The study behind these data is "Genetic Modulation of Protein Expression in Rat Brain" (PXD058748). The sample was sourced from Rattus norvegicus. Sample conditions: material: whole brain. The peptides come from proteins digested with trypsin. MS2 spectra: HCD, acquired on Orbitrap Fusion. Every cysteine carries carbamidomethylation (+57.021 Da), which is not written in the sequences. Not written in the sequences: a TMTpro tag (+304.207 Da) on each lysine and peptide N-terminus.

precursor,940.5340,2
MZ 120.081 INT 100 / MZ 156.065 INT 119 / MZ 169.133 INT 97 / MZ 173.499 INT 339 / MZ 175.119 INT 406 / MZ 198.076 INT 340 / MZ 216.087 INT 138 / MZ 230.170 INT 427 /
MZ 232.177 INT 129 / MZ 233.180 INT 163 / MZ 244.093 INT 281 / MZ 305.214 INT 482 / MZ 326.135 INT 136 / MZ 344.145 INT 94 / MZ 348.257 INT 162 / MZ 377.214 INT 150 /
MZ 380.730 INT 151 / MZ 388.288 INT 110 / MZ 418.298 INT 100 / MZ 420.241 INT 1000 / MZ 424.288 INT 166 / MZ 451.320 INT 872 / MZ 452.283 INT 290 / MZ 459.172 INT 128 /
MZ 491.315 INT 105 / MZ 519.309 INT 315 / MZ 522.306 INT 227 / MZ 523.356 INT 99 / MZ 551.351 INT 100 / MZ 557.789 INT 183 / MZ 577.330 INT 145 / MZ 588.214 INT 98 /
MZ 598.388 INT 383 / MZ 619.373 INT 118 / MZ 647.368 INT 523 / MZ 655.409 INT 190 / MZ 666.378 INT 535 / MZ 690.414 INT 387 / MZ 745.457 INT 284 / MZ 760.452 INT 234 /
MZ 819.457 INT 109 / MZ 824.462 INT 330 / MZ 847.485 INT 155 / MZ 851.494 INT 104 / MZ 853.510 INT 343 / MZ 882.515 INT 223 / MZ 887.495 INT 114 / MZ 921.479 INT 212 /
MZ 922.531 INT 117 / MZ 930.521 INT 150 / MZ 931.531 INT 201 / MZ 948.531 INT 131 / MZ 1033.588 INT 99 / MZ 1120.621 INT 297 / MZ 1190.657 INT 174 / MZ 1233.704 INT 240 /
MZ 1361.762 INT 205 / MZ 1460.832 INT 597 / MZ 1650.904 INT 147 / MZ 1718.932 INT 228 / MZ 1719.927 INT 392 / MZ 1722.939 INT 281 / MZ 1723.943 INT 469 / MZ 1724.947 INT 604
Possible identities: {"DVQLSTIELSITTR": "99%"}
Elemental formula: C75[13C]7H143N19[15N]2O28
Monoisotopic mass: 1879.0587 Da
Precursor error: -2.8 ppm
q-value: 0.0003
From protein: Acylglycerol kinase, mitochondrial (Agk, D3Z9L0)
Position in protein: 373-386
Species: Rattus norvegicus
Measured neutral mass: 1879.053 Da
Residues the ladder does not order: S10-I11
Labelled peaks:
MZ 120.081 INT 100 = ? / MZ 156.065 INT 119 = ? / MZ 169.133 INT 97 = ? / MZ 173.499 INT 339 = ? / MZ 175.119 INT 406 = y(1) / MZ 198.076 INT 340 = ? / MZ 216.087 INT 138 = ? / MZ 230.170 INT 427 = ? /
MZ 232.177 INT 129 = ? / MZ 233.180 INT 163 = ? / MZ 244.093 INT 281 = ? / MZ 305.214 INT 482 = whole tag / MZ 326.135 INT 136 = ? / MZ 344.145 INT 94 = ? / MZ 348.257 INT 162 = ? / MZ 377.214 INT 150 = y(3) /
MZ 380.730 INT 151 = ? / MZ 388.288 INT 110 = ? / MZ 418.298 INT 100 = ? / MZ 420.241 INT 1000 = b(1) / MZ 424.288 INT 166 = ? / MZ 451.320 INT 872 = ? / MZ 452.283 INT 290 = ? / MZ 459.172 INT 128 = ? /
MZ 491.315 INT 105 = a(2) / MZ 519.309 INT 315 = b(2) / MZ 522.306 INT 227 = ? / MZ 523.356 INT 99 = ? / MZ 551.351 INT 100 = ? / MZ 557.789 INT 183 = ? / MZ 577.330 INT 145 = y(5) / MZ 588.214 INT 98 = ? /
MZ 598.388 INT 383 = ? / MZ 619.373 INT 118 = a(3) / MZ 647.368 INT 523 = b(3) / MZ 655.409 INT 190 = ? / MZ 666.378 INT 535 = ? / MZ 690.414 INT 387 = y(6) / MZ 745.457 INT 284 = ? / MZ 760.452 INT 234 = b(4) /
MZ 819.457 INT 109 = y(7) / MZ 824.462 INT 330 = ? / MZ 847.485 INT 155 = b(5) / MZ 851.494 INT 104 = ? / MZ 853.510 INT 343 = ? / MZ 882.515 INT 223 = ? / MZ 887.495 INT 114 = ? / MZ 921.479 INT 212 = ? /
MZ 922.531 INT 117 = ? / MZ 930.521 INT 150 = b(6)-H2O / MZ 931.531 INT 201 = prec-H2O 2+ / MZ 948.531 INT 131 = b(6) / MZ 1033.588 INT 99 = y(9) / MZ 1120.621 INT 297 = y(10) / MZ 1190.657 INT 174 = b(8) / MZ 1233.704 INT 240 = y(11) /
MZ 1361.762 INT 205 = y(12) / MZ 1460.832 INT 597 = y(13) / MZ 1650.904 INT 147 = ? / MZ 1718.932 INT 228 = ? / MZ 1719.927 INT 392 = ? / MZ 1722.939 INT 281 = ? / MZ 1723.943 INT 469 = ? / MZ 1724.947 INT 604 = ?